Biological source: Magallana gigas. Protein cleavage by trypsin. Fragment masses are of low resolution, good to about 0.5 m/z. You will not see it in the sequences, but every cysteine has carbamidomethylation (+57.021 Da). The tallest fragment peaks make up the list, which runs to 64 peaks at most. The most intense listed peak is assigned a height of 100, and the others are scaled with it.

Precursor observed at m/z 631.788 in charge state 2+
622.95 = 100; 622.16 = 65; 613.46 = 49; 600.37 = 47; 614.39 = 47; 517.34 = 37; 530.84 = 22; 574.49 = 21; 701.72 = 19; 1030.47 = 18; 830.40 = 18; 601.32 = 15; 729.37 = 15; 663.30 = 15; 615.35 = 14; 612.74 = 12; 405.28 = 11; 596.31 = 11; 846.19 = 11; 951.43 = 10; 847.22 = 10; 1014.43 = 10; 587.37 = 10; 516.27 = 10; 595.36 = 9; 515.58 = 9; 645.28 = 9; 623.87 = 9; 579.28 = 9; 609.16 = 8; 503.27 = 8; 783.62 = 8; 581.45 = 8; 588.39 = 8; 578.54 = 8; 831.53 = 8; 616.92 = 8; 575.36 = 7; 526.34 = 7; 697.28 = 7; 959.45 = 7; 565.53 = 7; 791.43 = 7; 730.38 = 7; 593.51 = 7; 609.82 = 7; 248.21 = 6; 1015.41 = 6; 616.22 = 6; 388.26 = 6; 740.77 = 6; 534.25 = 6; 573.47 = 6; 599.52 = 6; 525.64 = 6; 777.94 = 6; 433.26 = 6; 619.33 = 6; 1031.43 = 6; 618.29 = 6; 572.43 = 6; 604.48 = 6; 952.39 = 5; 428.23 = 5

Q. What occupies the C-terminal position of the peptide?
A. Arginine, written R.

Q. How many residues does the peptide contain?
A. Length: 11 residues.

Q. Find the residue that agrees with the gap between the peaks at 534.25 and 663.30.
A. With a residue mass of 129.04, glutamate (E) matches the gap of 129.05.

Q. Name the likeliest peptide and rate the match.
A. TMAETEPEQAR (confidence 0.99)

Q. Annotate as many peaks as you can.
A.
503.27: y_4
600.37: y_5
729.37: y_6
830.40: y_7
959.45: y_8
1030.47: y_9
581.45: y_10²⁺
433.26: b_4
534.25: b_5
663.30: b_6
645.28: b_6-H2O
405.28: a_4
622.95: prec-H2O²⁺
601.32: y_5 M+1
730.38: y_6 M+1
831.53: y_7 M+1
1031.43: y_9 M+1